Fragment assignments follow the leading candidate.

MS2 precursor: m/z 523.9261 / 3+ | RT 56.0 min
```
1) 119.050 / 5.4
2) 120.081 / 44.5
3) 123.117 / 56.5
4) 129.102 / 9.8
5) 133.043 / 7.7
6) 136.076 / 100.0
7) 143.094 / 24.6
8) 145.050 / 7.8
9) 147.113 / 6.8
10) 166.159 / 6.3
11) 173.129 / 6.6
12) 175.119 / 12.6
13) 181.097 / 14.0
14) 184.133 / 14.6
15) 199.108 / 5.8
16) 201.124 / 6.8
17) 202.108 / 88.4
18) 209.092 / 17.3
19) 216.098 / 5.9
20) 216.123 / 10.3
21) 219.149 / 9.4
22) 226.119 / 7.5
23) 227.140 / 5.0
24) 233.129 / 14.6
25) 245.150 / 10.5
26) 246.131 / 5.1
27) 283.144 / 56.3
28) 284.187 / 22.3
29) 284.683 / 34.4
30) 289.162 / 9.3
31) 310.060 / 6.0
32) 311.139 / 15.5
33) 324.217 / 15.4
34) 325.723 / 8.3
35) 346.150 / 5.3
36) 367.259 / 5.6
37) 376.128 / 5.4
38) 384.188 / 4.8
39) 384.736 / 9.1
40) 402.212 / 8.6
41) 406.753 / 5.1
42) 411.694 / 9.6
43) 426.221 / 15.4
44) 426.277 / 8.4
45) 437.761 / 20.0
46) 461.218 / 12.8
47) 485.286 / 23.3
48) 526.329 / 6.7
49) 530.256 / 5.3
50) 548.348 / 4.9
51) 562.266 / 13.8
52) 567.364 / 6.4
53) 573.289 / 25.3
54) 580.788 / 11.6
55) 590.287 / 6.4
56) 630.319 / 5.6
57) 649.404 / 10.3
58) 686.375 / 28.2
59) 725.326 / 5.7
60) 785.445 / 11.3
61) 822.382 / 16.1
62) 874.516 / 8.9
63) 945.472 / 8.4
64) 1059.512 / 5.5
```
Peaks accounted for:
120.081: immonium F
133.043: immonium C(cam)
136.076: immonium Y
175.119: y1
283.144: a2
289.162: y2
311.139: b2
376.128: TNC(+57.02) internal
426.221: y3
530.256: y8 2+
573.289: y4
580.788: y9 2+
630.319: y10 2+
686.375: y5
785.445: y6
945.472: y7
1059.512: y8
Candidate peptides:
- YFVTNC(+57.02)VLFHNR (confident)
Chemical formula: C72H104N20O18S
Calculated monoisotopic mass: 1568.7558 Da
Share of listed intensity explained: 37%
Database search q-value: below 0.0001
Source protein: NosD copper-binding protein (Esi_0395_0016, D7G073)
Measured neutral mass: 1568.756 Da

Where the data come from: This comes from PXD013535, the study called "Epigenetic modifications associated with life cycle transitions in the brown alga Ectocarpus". The sample analysed here came from Ectocarpus siliculosus. Experimental condition: strain: Ec32; material: histones from isolated nuclei; extract: acid-extracted histones, SDS-PAGE gel band, protease digest. Peptides were generated by digestion with trypsin. How were the spectra acquired? On Q Exactive HF-X, using HCD.